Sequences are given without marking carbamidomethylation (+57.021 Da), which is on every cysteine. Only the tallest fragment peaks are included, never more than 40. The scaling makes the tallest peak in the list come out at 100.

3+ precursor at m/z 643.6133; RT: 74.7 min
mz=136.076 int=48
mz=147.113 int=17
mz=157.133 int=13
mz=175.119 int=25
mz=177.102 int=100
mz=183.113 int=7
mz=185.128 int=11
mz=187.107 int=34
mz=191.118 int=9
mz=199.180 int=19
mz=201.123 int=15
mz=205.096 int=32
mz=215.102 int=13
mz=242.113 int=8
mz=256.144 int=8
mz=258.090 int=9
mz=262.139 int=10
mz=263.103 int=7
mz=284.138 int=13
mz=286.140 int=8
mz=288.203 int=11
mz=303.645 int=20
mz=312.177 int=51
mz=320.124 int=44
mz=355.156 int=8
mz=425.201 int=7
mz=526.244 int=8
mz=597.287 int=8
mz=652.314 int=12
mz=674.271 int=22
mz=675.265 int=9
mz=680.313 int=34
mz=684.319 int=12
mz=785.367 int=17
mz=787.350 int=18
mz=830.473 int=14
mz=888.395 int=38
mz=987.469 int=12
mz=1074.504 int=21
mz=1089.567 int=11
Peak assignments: y1 at 175.119 | a2 at 177.102 | internal VT-H2O at 183.113 | internal SV at 187.107 | internal VT at 201.123 | b2 at 205.096 | internal DV at 215.102 | internal FD at 263.103 | internal DVA at 286.140 | y2 at 312.177 | b3 at 320.124 | y5 at 674.271 | y6 at 787.350 | y7 at 888.395 | y8 at 987.469 | y9 at 1074.504
Best candidate: GFDVASM(ox)MSVTLSCDHR
P(correct): 0.50
Not ruled out: GFDVASMM(ox)SVTLSCDHR, 0.45
Protein's organism: Homo sapiens
Measured neutral mass: 1927.818 Da
Looks chimeric with: RDAEAHPWLSDYDDLTSATYDK, 4+, precursor 643.04. Ions: y1 at 147.113 | y2 at 262.139 | y3 at 425.201 | y5 at 597.287 | b6 at 680.313 | y6 at 684.319 | y7 at 785.367

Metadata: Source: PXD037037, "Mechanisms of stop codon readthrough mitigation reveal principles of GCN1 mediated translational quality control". Species listed for the study: Caenorhabditis elegans and Homo sapiens. The digestion used trypsin. Tandem mass spectra were obtained on Q Exactive HF by means of HCD fragmentation.